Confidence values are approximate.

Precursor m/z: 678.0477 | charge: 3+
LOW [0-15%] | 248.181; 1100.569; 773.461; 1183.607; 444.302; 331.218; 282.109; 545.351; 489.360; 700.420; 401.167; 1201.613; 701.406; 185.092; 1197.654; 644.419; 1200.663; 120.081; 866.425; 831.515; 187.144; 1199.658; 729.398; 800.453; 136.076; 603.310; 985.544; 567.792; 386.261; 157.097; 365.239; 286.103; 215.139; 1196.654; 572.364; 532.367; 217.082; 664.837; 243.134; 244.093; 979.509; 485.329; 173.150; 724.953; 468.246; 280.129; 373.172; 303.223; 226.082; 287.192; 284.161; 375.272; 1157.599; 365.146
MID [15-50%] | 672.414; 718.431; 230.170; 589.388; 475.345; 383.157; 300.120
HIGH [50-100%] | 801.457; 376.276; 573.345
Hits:
* [TMT6plex]-TLEVEPSDTIENVK[TMT6plex]: confident
Modified residues: a TMT 6/10/11-plex tag on the N-terminus and a TMT 6/10/11-plex tag on K14; Elemental formula: C83[13C]8H152N18[15N]2O31; Mass error: +3.5 ppm; Bonds covered: 12 of 13; Measured neutral mass: 2031.121 Da; Cleavage: one end was not made by the enzyme; Order not fixed by the main ion series: P6-S7
Labelled peaks:
| m/z | ion |
|---|---|
| 376.276 | y1 |
| 475.345 | y2 |
| 589.388 | y3 |
| 718.431 | y4 |
| 831.515 | y5 |
| 331.218 | b1 |
| 444.302 | b2 |
| 573.345 | b3 |
| 672.414 | b4 |
| 801.457 | b5 |
| 985.544 | b7 |
| 1100.569 | b8 |
| 1201.613 | b9 |
| 572.364 | y3-NH3 |
| 700.420 | y4-H2O |
| 701.406 | y4-NH3 |
| 1183.607 | b9-H2O |
| 303.223 | a1 |
| 545.351 | a3 |
| 644.419 | a4 |
| 773.461 | a5 |
| 157.097 | PS-CO internal |
| 185.092 | PS internal |
| 187.144 | TI-CO internal |
| 215.139 | TI internal |
| 217.082 | DT internal |
| 226.082 | EN-H2O internal |
| 243.134 | LE internal |
| 244.093 | EN internal |
| 282.109 | PSD-H2O internal |
| 300.120 | PSD internal |
| 401.167 | PSDT internal |
| 230.170 | tag ion |

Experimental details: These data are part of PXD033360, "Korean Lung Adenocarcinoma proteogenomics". Source species: Homo sapiens. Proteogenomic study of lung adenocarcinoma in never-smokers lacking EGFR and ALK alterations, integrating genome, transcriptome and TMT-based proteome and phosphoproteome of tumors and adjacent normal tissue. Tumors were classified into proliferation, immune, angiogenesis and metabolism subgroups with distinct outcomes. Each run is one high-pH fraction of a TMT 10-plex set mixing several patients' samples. Recorded for this sample: material: lung tissue; clinical group: never-smoker lung adenocarcinoma without EGFR or ALK alteration; extract: tryptic peptides, high-pH reversed-phase fraction, global proteome; fraction: 22. Peptides were produced with trypsin as the protease. Peptides were fragmented with HCD and the spectra were recorded on Q Exactive.